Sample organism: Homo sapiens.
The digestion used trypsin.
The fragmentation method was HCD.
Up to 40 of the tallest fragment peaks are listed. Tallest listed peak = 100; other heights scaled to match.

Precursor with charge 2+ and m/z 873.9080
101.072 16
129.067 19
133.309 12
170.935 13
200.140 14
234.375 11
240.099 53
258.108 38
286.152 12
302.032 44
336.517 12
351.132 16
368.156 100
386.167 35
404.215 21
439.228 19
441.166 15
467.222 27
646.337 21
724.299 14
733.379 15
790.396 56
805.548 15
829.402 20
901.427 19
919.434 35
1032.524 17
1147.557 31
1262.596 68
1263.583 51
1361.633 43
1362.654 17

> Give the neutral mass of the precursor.
1745.801 Da, found by subtracting 1.00728 from the m/z and multiplying the difference by 2.

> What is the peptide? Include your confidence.
EQQVDDLEGSLEQEK, high

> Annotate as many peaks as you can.
- imm. Q, 101.072
- b2-H2O, 240.099
- b2, 258.108
- b3-H2O, 368.156
- b3, 386.167
- y3, 404.215
- b4-H2O, 467.222
- y5, 646.337
- y6, 733.379
- y7, 790.396
- y8-H2O, 901.427
- y8, 919.434
- y9, 1032.524
- y10, 1147.557
- y11, 1262.596
- y12, 1361.633

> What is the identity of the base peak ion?
What appears at m/z 368.156 is b3-H2O, namely the first 3 residues (EQQ), charge 1+ after loss of water.

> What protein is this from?
Myosin-2 (MYH2, Q9UKX2), residues 1034 to 1048; the same sequence is also encoded elsewhere (other genes: 5).

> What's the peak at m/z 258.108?
What appears at m/z 258.108 is b2, namely the first 2 residues (EQ), charge 1+.